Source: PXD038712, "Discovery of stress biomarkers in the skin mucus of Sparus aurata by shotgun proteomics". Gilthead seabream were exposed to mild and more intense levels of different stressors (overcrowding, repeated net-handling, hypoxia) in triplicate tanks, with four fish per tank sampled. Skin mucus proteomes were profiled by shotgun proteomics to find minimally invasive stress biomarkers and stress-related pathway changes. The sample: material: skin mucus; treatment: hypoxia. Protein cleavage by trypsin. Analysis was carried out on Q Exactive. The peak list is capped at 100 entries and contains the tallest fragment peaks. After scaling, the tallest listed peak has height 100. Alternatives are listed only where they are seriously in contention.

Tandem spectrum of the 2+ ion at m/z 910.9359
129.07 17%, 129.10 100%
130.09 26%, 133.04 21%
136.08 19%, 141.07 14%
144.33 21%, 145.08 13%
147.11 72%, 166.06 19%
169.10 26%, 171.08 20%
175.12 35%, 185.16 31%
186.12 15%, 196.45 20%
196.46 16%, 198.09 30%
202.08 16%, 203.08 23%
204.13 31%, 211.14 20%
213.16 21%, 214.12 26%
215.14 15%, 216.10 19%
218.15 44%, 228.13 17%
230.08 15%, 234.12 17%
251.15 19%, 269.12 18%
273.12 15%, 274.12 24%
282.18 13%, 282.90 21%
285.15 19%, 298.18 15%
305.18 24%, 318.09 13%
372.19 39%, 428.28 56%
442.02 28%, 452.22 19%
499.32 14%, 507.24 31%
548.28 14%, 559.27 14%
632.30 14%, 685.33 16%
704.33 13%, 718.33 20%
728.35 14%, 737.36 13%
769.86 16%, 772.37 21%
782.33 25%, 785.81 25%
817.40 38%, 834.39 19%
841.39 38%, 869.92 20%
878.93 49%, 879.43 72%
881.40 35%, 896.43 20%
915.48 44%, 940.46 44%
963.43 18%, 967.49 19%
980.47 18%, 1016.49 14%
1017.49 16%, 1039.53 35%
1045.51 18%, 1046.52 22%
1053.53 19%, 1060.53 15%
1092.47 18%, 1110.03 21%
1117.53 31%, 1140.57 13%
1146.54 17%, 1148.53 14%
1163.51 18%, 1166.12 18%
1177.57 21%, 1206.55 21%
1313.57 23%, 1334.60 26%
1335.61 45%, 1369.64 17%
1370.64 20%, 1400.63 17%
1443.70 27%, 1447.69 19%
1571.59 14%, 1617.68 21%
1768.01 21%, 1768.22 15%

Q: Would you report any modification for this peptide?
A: Yes. Modification(s): oxidation on M15.

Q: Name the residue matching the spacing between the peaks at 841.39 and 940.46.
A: The distance between the peaks is 99.07, which fits the residue mass of valine (V), 99.07.

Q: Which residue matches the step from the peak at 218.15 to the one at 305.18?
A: A difference of 87.03 is observed; it matches serine (S), residue mass 87.03.

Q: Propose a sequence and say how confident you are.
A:
#1 GGVASGFQHVVTNDM[+15.9949]SAK	0.99

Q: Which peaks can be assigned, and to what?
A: {"y1-H2O": 129.10, "y1": 147.11, "prec-CH4SO++ M+1": 879.43, "prec-CH4SO++": 878.93, "b10": 940.46, "y2": 218.15, "b5": 372.19, "y8-CH4SO": 817.40, "b9": 841.39, "y8": 881.40, "b11": 1039.53, "y10": 1117.53, "ASG-H2O internal": 198.09, "y1-NH3": 130.09, "b3": 214.12, "y7": 782.33, "y3": 305.18, "b14 M+1": 1370.64, "y7-CH4SO": 718.33, "ASG internal": 216.10, "y10-CH4SO": 1053.53, "b4": 285.15, "y4": 452.22, "y9": 980.47, "y9-NH3": 963.43, "b14": 1369.64, "GVA internal": 228.13, "b14++": 685.33, "a3": 186.12, "y10++": 559.27, "b12": 1140.57, "b8": 704.33}

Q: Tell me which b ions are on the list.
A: b3, b4, b5, b8, b9, b10, b11, b12 and b14.